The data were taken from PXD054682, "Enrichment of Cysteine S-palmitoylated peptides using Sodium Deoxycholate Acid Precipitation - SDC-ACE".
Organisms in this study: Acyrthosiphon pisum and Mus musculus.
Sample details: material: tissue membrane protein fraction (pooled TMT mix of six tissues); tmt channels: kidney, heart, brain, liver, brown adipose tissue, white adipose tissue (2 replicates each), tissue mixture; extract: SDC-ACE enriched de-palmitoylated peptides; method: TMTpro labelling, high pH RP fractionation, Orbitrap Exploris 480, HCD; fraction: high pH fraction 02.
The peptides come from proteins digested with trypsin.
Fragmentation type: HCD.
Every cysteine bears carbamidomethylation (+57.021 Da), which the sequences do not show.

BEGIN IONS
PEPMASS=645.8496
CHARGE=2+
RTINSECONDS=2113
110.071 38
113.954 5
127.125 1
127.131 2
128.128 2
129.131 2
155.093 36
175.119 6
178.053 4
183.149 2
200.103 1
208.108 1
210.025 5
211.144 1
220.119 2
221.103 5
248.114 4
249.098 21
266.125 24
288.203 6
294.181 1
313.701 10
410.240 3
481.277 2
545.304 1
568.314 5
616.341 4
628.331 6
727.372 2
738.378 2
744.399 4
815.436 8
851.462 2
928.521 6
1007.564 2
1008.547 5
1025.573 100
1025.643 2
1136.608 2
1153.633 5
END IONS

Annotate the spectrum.
y9 = 1025.573, H immonium = 110.071, b2 = 266.125, b2-NH3 = 249.098, y7 = 815.436, y8 = 928.521, y1 = 175.119, y2 = 288.203, y10 = 1153.633, y10-H2O++ = 568.314, y9-NH3 = 1008.547, y6 = 744.399, b2-H2O = 248.114, y5 = 616.341, QPLA internal = 410.240, y10-NH3 = 1136.608, y9-H2O = 1007.564, PLAQA internal = 481.277, PL-CO internal = 183.149, y6-NH3 = 727.372, AQ internal = 200.103, PL internal = 211.144, y4 = 545.304

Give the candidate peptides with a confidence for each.
HQPLAQAQELR
Confidence in the match: secure

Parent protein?
Reduced folate transporter (Slc19a1, P41438, Mus musculus), residues 456 to 466.